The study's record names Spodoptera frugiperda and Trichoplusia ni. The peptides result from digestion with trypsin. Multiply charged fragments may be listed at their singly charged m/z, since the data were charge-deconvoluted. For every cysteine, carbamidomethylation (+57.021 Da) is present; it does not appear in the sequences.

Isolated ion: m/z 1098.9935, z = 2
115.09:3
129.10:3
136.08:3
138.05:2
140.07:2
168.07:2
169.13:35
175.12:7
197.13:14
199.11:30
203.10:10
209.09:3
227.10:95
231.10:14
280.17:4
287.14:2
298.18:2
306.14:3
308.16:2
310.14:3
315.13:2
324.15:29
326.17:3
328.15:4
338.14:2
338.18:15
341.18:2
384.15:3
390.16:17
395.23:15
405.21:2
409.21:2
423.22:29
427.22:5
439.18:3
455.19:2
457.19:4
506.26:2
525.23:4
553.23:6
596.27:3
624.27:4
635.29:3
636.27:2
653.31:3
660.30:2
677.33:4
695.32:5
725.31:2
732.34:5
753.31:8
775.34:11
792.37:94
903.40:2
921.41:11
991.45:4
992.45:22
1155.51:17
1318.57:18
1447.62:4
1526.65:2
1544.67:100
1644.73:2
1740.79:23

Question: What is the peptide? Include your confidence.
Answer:
1) TEPEPVPEYYAEPPMEYR, 99%

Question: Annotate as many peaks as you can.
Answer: 136.08 -> Y immonium, 169.13 -> internal PV-CO, 175.12 -> y1+, 197.13 -> internal PV, 199.11 -> internal EP-CO, 203.10 -> a2+, 209.09 -> internal EP-H2O, 227.10 -> internal EP, 231.10 -> b2+, 306.14 -> internal PEP-H2O, 308.16 -> internal EPV-H2O, 310.14 -> b3-H2O+, 324.15 -> internal PEP, 326.17 -> internal EPV, 328.15 -> b3+, 338.18 -> y2+, 390.16 -> internal PEY, 423.22 -> internal PEPV, 439.18 -> b4-H2O+, 455.19 -> internal EPPM, 457.19 -> b4+, 553.23 -> internal PEYY, 624.27 -> internal PEYYA, 653.31 -> b6+, 695.32 -> y5+, 753.31 -> internal PEYYAE, 775.34 -> y6-NH3+, 792.37 -> y6+, 903.40 -> y7-H2O+, 921.41 -> y7+, 992.45 -> y8+, 1155.51 -> y9+, 1318.57 -> y10+, 1447.62 -> y11+, 1526.65 -> y12-H2O+, 1544.67 -> y12+, 1740.79 -> y14+